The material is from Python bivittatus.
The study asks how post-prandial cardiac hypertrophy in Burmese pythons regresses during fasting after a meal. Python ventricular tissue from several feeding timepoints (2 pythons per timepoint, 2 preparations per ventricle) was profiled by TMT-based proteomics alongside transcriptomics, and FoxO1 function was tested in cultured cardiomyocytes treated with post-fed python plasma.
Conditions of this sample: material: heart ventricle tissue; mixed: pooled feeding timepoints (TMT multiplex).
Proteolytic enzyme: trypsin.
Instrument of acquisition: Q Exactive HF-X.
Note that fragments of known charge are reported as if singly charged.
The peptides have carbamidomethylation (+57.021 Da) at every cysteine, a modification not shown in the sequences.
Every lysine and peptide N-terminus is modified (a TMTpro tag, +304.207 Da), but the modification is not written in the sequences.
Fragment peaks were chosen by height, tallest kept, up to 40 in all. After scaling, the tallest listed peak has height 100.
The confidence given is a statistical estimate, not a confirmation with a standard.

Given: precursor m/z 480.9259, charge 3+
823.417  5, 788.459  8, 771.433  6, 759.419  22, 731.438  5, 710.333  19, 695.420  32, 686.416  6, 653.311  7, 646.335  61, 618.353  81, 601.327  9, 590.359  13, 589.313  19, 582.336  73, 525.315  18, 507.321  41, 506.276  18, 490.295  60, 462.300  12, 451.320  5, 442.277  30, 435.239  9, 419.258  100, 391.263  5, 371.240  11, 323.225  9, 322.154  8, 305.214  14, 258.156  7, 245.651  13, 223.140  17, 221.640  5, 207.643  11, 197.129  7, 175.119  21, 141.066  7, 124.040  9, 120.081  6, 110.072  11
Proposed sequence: NAQLGM[Oxidation]ALM[Oxidation]R
Match confidence: 99%
Theoretical neutral mass: 1439.7549 Da
Cleavages seen: 9 of 9
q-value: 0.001
Neutral mass: 1439.756 Da
Stretches of unproven order: none
Fragment assignments:
  175.119 y1
  322.154 y2
  435.239 y3
  506.276 y4
  653.311 y5
  710.333 y6
  823.417 y7
  419.258 b1
  490.295 b2
  618.353 b3
  731.438 b4
  788.459 b5
  258.156 y2-CH4SO
  371.240 y3-CH4SO
  442.277 y4-CH4SO
  589.313 y5-CH4SO
  646.335 y6-CH4SO
  759.419 y7-CH4SO
  601.327 b3-NH3
  771.433 b5-NH3
  391.263 a1
  462.300 a2
  590.359 a3
  305.214 cleaved tag